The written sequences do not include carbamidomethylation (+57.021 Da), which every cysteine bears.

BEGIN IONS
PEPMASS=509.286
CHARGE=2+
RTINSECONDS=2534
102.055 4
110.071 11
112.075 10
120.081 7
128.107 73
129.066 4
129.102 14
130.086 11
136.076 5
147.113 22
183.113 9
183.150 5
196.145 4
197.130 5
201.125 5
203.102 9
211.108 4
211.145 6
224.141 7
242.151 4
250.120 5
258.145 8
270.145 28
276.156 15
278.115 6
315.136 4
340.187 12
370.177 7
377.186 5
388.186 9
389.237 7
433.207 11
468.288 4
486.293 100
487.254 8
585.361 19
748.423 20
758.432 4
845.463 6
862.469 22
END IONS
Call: [+42.0106]-LNYVPLEK
Conf.: very high
Monoisotopic mass: 1016.5542 Da; Bonds covered: 7 of 7; From protein: Probable ATP-dependent RNA helicase DDX46 (DDX46, Q7L014); Protein's organism: Homo sapiens; Neutral mass: 1016.557 Da; Residues the ladder does not order: none
Ions assigned:
- y4+, 486.293
- a1+, 128.107
- b2+, 270.145
- y7+, 862.469
- y1+, 147.113
- y6+, 748.423
- y5+, 585.361
- y2+, 276.156
- y1-H2O+, 129.102
- int PLE, 340.187
- y1-NH3+, 130.086
- b3+, 433.207
- y2-H2O+, 258.145
- y3+, 389.237
- int NY, 278.115
- int PL, 211.145
- Imm-Y, 136.076
- int NY-CO, 250.120
- int PL-CO, 183.150
- int VP, 197.130
- Imm-E, 102.055
- y4-H2O+, 468.288
- a2+, 242.151

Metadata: Sample: Homo sapiens. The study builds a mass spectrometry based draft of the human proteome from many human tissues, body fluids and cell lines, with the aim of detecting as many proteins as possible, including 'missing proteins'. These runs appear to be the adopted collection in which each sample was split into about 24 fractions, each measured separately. Proteins were proteolysed with trypsin. Dissociation method: HCD.